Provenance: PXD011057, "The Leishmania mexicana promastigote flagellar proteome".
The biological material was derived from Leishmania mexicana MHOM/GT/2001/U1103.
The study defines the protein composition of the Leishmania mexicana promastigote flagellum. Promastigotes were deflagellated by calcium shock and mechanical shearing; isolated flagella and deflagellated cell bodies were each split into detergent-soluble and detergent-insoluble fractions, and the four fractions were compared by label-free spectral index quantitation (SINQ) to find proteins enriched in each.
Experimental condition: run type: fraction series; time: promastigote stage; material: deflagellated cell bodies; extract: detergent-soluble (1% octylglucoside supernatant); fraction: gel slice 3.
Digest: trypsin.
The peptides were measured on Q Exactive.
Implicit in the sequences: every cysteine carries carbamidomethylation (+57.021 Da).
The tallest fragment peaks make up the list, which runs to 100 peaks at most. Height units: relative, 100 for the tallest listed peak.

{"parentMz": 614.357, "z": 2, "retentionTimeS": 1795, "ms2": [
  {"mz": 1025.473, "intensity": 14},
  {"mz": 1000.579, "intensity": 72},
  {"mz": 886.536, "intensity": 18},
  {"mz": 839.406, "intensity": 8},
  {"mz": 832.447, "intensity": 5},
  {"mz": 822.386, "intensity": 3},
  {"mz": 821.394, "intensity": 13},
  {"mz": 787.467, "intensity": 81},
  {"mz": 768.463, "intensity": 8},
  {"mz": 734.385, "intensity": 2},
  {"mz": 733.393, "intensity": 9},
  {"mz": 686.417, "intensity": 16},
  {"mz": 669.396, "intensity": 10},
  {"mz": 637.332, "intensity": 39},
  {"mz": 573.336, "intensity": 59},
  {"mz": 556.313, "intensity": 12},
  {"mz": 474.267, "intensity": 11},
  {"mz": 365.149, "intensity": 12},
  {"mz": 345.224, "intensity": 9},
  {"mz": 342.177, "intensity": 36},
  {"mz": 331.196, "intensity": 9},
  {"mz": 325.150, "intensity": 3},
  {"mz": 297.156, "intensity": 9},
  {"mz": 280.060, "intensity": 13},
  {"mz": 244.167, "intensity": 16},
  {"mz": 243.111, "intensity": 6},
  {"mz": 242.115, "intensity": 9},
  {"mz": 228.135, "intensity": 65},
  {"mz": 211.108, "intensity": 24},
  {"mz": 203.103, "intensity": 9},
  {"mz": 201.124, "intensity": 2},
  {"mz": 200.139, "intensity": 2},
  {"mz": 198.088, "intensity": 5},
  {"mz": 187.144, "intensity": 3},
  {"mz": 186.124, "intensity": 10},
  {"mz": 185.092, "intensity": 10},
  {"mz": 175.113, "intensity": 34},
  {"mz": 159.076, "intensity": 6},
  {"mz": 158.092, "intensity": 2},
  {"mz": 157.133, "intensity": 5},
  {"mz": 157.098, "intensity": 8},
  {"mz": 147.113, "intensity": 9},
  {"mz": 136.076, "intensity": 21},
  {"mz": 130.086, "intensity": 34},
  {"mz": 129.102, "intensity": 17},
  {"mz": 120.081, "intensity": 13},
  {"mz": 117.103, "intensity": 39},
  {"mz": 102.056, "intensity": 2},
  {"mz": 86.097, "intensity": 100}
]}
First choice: VQNVTLPLSTR
Confidence in the match: 99%
Modifications: none
Molecular formula: C53H94N16O17
Calculated mass: 1226.6983 Da
Matched intensity: 55%
Bond coverage: 5 of 10
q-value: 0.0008
From protein: Uncharacterized protein (LMXM_31_0950, E9B2L9)
Peak labels:
| m/z | ion |
|---|---|
| 86.097 | immonium L/I |
| 158.092 | y1-NH3 |
| 200.139 | a2 |
| 201.124 | int VT |
| 211.108 | b2-NH3 |
| 228.135 | b2 |
| 243.111 | int QN |
| 325.150 | b3-NH3 |
| 342.177 | b3 |
| 556.313 | y5-NH3 |
| 573.336 | y5 |
| 669.396 | y6-NH3 |
| 686.417 | y6 |
| 787.467 | y7 |
| 886.536 | y8 |
| 1000.579 | y9 |